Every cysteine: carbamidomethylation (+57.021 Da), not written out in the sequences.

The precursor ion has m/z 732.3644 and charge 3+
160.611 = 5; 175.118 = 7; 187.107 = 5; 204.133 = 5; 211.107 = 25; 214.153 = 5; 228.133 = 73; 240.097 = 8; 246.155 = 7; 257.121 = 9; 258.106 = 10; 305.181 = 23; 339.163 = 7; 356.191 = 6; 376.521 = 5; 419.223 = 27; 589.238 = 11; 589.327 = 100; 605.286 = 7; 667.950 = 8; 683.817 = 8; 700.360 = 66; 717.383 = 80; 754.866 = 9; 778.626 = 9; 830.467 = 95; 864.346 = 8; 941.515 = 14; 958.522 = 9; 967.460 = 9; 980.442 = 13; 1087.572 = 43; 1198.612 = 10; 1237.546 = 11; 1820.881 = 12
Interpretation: VQQSM(ox)KDFQEQLQGLNTGK
Match confidence: 99%
PTMs: oxidation on M5 | Calculated monoisotopic mass: 2194.0688 Da | Error: +1.2 ppm | Intensity explained: 83% | Bond coverage: 11 of 18 | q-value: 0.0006 | Source protein: Nucleoporin Nup54 alpha-helical domain-containing protein (GSPATT00035515001, A0C6G9) | Location: 242-260 | Species: Paramecium tetraurelia | Observed mass: 2194.071 Da | Order not fixed by the main ion series: V1-Q2, S4-F8, G14-L15, G18-K19
Assignments: 204.13 -> y2, 305.18 -> y3, 419.22 -> y4, 589.33 -> y6, 717.38 -> y7, 830.47 -> y8, 958.52 -> y9, 1087.57 -> y10, 228.13 -> b2, 356.19 -> b3, 980.44 -> b8, 1237.55 -> b10, 187.11 -> y2-17, 700.36 -> y7-17, 1198.61 -> y11-17, 211.11 -> b2-17, 339.16 -> b3-17, 240.10 -> int QE-18, 257.12 -> int QQ, 258.11 -> int QE

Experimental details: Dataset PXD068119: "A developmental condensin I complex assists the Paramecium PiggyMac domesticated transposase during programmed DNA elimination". The sample is from Paramecium tetraurelia. The study asks how the Paramecium PiggyMac (Pgm) domesticated transposase and its PgmL partners are targeted during programmed DNA elimination. Proximity labelling proteomes of Pgm and PgmL4a revealed condensin I subunits, and immunoprecipitations of a developmental condensin tested its physical links to the cleavage machinery. The peptides result from digestion with trypsin. Mass spectrometer: timsTOF Pro 2.